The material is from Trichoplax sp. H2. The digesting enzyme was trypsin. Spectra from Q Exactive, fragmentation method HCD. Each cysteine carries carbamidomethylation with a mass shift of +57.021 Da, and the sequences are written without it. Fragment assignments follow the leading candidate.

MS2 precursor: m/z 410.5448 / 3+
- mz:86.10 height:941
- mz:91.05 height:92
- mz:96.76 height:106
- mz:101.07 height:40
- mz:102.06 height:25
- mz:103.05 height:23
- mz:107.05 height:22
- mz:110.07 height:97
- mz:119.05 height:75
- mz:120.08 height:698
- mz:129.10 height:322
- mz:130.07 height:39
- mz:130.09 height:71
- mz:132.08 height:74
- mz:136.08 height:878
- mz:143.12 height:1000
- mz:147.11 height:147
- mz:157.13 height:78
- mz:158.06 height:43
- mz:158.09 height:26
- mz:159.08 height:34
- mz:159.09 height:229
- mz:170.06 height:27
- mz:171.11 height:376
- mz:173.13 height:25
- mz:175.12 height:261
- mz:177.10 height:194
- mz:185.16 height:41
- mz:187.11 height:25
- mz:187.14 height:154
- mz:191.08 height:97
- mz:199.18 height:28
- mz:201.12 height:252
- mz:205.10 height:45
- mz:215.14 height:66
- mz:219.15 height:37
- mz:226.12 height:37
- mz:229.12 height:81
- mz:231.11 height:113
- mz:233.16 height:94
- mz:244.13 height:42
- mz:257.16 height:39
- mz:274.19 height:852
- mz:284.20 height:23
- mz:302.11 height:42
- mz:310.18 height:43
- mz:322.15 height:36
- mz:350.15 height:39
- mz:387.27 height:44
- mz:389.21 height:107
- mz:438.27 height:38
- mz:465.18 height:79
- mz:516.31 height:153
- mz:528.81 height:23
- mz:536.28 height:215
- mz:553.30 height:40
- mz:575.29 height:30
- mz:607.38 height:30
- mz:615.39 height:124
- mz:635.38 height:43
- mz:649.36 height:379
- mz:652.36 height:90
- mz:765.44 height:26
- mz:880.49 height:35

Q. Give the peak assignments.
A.
y1: 147.11
y2: 310.18
y3: 438.27
y4: 553.30
y5: 652.36
b2: 350.15
b3: 465.18
y1-H2O: 129.10
y1-NH3: 130.09
a2: 322.15
imm L/I: 86.10
imm Y: 136.08
imm W: 159.09

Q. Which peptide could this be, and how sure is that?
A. YWDIVDKYK (almost certain, 99%)